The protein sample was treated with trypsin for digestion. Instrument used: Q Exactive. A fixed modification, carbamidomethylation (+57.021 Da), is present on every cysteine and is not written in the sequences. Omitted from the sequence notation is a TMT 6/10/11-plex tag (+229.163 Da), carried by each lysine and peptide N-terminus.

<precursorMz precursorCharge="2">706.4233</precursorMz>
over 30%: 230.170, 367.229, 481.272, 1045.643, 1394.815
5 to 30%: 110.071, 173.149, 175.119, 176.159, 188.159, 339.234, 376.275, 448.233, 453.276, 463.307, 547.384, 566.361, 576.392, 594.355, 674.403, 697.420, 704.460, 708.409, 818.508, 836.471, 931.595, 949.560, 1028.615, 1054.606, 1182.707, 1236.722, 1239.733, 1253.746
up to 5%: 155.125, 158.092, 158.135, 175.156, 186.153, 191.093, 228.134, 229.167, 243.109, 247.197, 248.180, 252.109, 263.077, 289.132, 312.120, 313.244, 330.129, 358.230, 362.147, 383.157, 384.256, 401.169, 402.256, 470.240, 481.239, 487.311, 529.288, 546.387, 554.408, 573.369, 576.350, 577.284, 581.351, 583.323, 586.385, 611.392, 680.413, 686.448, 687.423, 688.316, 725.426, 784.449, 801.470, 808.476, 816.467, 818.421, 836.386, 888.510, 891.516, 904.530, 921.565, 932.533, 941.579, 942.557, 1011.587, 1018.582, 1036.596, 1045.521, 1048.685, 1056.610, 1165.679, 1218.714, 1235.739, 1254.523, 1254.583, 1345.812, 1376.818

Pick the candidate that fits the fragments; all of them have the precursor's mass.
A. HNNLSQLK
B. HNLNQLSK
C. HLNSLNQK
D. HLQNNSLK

B. Tally of matched b and y ions: 6 for A, 12 for B, 5 for C and 5 for D.

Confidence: 99%
Peak labels:
m/z 376.275: y1
m/z 463.307: y2
m/z 576.392: y3
m/z 704.460: y4
m/z 818.508: y5
m/z 931.595: y6
m/z 1045.643: y7
m/z 367.229: b1
m/z 481.272: b2
m/z 594.355: b3
m/z 708.409: b4
m/z 836.471: b5
m/z 949.560: b6
m/z 1036.596: b7
m/z 686.448: y4-18
m/z 687.423: y4-17
m/z 801.470: y5-17
m/z 1028.615: y7-17
m/z 576.350: b3-18
m/z 932.533: b6-17
m/z 1018.582: b7-18
m/z 339.234: a1
m/z 453.276: a2
m/z 566.361: a3
m/z 680.413: a4
m/z 697.420: parent-18^2
m/z 228.134: internal NL
m/z 243.109: internal NQ
m/z 470.240: internal NLNQ
m/z 110.071: imm H
m/z 230.170: whole tag